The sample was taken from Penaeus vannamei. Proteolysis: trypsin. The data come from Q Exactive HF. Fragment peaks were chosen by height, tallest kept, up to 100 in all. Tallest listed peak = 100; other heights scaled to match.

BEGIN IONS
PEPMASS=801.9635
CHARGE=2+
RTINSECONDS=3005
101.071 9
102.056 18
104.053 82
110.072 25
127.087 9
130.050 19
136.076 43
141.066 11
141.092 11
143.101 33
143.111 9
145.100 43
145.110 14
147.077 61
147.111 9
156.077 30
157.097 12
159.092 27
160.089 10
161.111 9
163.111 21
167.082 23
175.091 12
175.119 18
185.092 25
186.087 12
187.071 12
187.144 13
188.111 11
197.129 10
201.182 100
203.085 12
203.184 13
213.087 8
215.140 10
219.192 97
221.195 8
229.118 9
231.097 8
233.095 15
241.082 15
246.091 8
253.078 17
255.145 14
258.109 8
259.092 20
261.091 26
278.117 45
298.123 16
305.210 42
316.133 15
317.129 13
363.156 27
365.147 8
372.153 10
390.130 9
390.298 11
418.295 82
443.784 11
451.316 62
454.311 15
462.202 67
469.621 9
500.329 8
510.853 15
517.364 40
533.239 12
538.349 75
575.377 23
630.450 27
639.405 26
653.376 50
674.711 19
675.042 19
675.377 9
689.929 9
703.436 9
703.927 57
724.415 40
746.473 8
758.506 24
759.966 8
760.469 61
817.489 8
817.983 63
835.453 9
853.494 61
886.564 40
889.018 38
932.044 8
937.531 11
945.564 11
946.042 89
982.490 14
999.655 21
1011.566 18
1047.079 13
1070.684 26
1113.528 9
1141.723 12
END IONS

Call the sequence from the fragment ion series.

Converting the precursor at m/z 801.9635 (2+) to neutral mass gives 1601.912 Da.

y series, read from the C-terminus, starting from water plus a proton (19.018):
y1 147.077: +128.059 = Q
y2 278.117: +131.040 = M
y3 365.147: +87.030 = S
y4 462.202: +97.055 = P
y5 533.239: +71.037 = A
What remains between the final y ion and the whole peptide (MH+)? 1069.68 = residues left unassigned

b fragments, read from the N-terminus, starting with one proton (1.007):
b1 418.295: +417.288 = L/I with the terminal +304.21
b2 517.364: +99.069 = V
b3 630.450: +113.086 = L/I
b4 758.506: +128.056 = Q
b5 886.564: +128.058 = Q
b6 999.655: +113.091 = L/I
b7 1070.684: +71.029 = A
b8 1141.723: +71.039 = A

The matching sequence is [+304.2054]-IVLQQIAAPSMQ, which has a calculated mass of 1601.912 Da. Caveat: nothing in these steps tells L from I.

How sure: very strong
Fragment assignments: {"418.295": "b(1)", "104.053": "M immonium", "462.202": "y(4)", "147.077": "y(1)", "278.117": "y(2)", "305.210": "whole tag", "886.564": "b(5)", "517.364": "b(2)", "630.450": "b(3)", "1070.684": "b(7)", "261.091": "y(2)-NH3", "758.506": "b(4)", "999.655": "b(6)", "130.050": "y(1)-NH3", "298.123": "internal-PSM-H2O", "316.133": "internal-PSM", "1141.723": "b(8)", "533.239": "y(5)", "390.298": "a(1)", "101.071": "Q immonium", "365.147": "y(3)"}